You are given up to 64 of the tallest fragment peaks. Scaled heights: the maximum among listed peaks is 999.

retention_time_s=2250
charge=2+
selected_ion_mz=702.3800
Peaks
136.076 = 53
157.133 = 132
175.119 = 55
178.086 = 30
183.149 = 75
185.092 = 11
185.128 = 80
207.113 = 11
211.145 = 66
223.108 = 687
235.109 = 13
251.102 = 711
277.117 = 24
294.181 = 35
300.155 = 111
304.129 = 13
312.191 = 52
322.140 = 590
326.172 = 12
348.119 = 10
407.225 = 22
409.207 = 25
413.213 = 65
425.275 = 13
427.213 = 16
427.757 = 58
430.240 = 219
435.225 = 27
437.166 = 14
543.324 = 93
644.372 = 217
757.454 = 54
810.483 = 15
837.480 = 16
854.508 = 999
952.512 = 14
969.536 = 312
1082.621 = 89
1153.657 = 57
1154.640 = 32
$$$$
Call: SYAIDPITLPSAR (prob. 99%)
Theoretical neutral mass: 1402.7456 Da
Bond coverage: 9 of 12
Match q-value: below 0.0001
Observed mass: 1402.745 Da
Residues the ladder does not order: S1-Y2, P10-A12
Labelled peaks:
* 136.076 = immonium Y
* 157.133 = int(AI-CO)
* 175.119 = y1
* 183.149 = int(PI-CO)
* 185.092 = int(PS)
* 185.128 = int(AI)
* 207.113 = int(YA-CO)
* 211.145 = int(PI)
* 223.108 = a2
* 235.109 = int(YA)
* 251.102 = b2
* 294.181 = int(PIT-H2O)
* 300.155 = int(AID)
* 304.129 = b3-H2O
* 312.191 = int(PIT)
* 322.140 = b3
* 326.172 = int(IDP)
* 413.213 = y4-NH3
* 425.275 = int(PITL)
* 427.757 = y8++
* 430.240 = y4
* 435.225 = b4
* 543.324 = y5
* 644.372 = y6
* 757.454 = y7
* 837.480 = y8-NH3
* 854.508 = y8
* 952.512 = y9-NH3
* 969.536 = y9
* 1082.621 = y10
* 1153.657 = y11

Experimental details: Sample origin: Salmonella enterica subsp. enterica serovar Cerro. The sample: strain: Cerro 87; material: cell lysate pull-down; medium: LB; treatment: PT-modified DNA probe B12 pull-down. For digestion, trypsin was used. The measurements were made on Q Exactive.